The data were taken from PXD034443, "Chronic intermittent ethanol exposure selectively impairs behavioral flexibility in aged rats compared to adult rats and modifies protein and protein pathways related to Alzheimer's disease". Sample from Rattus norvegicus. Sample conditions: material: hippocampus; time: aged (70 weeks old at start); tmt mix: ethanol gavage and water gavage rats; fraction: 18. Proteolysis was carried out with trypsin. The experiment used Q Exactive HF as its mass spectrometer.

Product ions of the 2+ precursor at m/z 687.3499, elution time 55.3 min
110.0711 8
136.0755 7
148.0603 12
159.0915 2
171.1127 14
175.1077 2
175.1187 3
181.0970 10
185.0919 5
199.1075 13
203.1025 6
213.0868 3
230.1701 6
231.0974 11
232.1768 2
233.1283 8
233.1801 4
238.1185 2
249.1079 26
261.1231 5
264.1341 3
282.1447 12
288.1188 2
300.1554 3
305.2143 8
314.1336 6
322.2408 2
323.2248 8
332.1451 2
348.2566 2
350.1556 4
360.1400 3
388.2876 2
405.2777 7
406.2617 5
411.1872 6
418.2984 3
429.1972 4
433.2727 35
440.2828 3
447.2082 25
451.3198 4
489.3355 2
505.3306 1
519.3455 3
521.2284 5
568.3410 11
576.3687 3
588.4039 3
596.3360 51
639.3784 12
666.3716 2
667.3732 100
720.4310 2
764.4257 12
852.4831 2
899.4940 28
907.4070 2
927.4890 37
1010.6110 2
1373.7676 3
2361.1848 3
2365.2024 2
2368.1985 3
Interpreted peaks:
- 148.0603: y1
- 249.1079: y2
- 350.1556: y3
- 447.2082: y4
- 433.2727: b1
- 596.3360: b2
- 667.3732: b3
- 764.4257: b4
- 927.4890: b5
- 231.0974: y2-H2O
- 332.1451: y3-H2O
- 429.1972: y4-H2O
- 405.2777: a1
- 568.3410: a2
- 639.3784: a3
- 899.4940: a5
- 171.1127: internal-PT-CO
- 175.1077: internal-TT-CO
- 181.0970: internal-PT-H2O
- 185.0919: internal-TT-H2O
- 199.1075: internal-PT
- 203.1025: internal-TT
- 233.1283: internal-PY-CO
- 261.1231: internal-PY
- 282.1447: internal-PTT-H2O
- 300.1554: internal-PTT
- 136.0755: Imm-Y
- 305.2143: intact tag
Call: [TMTpro]-QYAPYPTTE
Conf.: 0.99
Mods: a TMTpro tag on the N-terminus | Molecular formula: C57[13C]7H93N11[15N]2O20 | Calculated mass: 1372.6835 Da | Bonds covered: 8 of 8 | Source protein: Secretogranin-1 (Chgb, O35314) | Protein's organism: Rattus norvegicus | Cleavage: one end was not made by the enzyme